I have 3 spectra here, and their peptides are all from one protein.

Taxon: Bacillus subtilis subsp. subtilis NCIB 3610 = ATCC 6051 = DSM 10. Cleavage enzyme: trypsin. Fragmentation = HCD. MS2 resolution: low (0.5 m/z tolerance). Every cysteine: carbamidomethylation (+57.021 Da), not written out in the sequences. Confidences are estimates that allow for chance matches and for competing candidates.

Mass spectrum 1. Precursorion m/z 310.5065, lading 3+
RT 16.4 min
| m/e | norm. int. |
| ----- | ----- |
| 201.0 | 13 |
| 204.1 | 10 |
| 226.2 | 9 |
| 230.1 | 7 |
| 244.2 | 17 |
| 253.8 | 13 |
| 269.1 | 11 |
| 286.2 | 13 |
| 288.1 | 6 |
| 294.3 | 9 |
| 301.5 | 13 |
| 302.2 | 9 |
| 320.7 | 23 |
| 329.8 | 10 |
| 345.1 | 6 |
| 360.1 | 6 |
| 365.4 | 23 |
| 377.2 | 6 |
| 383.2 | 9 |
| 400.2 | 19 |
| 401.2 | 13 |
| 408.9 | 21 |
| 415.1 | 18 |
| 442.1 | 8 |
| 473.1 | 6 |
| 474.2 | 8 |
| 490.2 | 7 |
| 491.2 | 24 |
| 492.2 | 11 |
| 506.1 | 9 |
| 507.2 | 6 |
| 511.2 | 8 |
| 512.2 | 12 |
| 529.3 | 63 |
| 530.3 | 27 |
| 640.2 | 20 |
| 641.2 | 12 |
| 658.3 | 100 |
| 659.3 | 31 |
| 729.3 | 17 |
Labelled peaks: 400.2 = y3 +RPK; 529.3 = y4 +E; 658.3 = y5 +E; 329.8 = y5^2+; 729.3 = y6 +A; 365.4 = y6^2+; 408.9 = y7^2+ +S; 511.2 = y4-H2O; 201.0 = b2 or b4^2+; 244.2 = y2 or a3; 659.3 = y5 iso1
Peptide matches:
1. LSAEERPK [confident]

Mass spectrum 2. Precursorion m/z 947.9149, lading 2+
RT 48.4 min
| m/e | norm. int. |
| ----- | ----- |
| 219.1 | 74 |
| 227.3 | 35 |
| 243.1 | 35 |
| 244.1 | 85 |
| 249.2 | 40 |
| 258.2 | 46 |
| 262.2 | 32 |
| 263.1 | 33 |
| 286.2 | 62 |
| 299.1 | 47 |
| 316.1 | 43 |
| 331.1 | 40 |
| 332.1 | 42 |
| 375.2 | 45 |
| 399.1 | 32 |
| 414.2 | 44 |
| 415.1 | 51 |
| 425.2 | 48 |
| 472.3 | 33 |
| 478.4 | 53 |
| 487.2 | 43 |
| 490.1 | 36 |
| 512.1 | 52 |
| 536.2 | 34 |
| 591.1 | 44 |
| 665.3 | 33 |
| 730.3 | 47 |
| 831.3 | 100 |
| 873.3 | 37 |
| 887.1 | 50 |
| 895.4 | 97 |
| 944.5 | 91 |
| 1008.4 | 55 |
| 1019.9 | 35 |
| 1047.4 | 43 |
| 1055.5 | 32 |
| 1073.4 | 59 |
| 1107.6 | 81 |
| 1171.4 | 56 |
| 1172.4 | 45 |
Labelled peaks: 536.2 = y4; 665.3 = y5 +E; 895.4 = y7 +TE; 1008.4 = y8 +I; 1171.4 = y9 +Y; 375.2 = b3 +DMQ; 490.1 = b4 +D; 887.1 = b7 +SFY; 219.1 = a2; 1172.4 = y9 iso1
Peptide matches:
1. DMQDSFYITEETLM[Oxidation]R [confident]

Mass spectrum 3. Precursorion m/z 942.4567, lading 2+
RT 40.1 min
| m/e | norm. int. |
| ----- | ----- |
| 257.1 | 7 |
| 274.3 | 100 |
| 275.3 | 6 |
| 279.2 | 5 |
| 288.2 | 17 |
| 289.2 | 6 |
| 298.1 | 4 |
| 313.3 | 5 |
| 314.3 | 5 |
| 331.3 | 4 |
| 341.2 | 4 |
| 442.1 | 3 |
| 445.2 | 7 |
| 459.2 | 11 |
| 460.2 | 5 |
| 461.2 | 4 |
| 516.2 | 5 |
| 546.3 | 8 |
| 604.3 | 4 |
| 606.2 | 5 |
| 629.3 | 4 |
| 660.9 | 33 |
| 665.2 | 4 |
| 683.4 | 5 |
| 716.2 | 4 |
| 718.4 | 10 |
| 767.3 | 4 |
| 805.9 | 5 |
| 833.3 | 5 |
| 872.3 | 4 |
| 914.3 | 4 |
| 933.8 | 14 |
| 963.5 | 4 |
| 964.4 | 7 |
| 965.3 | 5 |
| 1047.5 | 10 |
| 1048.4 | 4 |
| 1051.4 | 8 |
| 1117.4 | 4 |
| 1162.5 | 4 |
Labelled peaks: 274.3 = y2 +VR; 604.3 = y5 +TND; 767.3 = y6 +Y; 914.3 = y7 +F; 1051.4 = y8 +H; 660.9 = y10^2+ +IR; 718.4 = y11^2+ +D; 833.3 = b7; 1117.4 = b9 +HF; 257.1 = y2-NH3; 546.3 = b5-H2O
Peptide matches:
1. YGIDDIRHFYTNDVR [confident]

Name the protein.
Phenylalanine--tRNA ligase alpha subunit (pheS, P17921).

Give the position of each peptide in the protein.
LSAEERPK (49-56), DMQDSFYITEETLMR (154-168), YGIDDIRHFYTNDVR (322-336).

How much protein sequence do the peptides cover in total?
Coverage: 38 of 344 residues, 11%.